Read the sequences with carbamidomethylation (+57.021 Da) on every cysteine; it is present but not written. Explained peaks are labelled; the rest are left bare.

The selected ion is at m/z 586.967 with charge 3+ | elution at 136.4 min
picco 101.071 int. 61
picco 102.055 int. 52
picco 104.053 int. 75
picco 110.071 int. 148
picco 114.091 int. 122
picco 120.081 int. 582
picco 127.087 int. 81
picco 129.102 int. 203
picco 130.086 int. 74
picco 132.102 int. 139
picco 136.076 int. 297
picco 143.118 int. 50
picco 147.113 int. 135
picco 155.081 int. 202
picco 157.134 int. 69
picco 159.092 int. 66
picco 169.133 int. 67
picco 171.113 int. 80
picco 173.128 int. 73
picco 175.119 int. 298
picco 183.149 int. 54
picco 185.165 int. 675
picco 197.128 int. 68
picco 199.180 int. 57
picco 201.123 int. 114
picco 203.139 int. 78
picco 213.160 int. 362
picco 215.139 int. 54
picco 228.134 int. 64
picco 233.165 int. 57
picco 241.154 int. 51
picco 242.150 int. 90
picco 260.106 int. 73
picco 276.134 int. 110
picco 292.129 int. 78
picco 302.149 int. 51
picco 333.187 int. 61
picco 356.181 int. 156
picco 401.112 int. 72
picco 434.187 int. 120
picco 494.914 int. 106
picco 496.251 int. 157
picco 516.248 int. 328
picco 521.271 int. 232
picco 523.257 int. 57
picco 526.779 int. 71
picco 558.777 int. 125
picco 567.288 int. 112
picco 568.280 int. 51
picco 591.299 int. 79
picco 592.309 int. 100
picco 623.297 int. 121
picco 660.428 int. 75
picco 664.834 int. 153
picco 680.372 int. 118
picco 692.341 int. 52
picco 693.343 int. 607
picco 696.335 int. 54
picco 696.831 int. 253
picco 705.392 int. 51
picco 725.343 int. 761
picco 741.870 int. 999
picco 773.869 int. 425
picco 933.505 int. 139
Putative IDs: no confident match

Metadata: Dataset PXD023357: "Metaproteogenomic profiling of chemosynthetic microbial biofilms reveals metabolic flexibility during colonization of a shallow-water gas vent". Sample conditions: organism: microbial mat metagenome (Epsilon- and Gammaproteobacteria); material: filamentous microbial biofilm; setting: shallow-water marine gas vent, about 3 m depth; extract: total protein, Laemmli buffer and urea, in-gel trypsin digest; method: label-free nanoLC-MS/MS, C18, Q Exactive HF, data-dependent acquisition. Protease used: trypsin.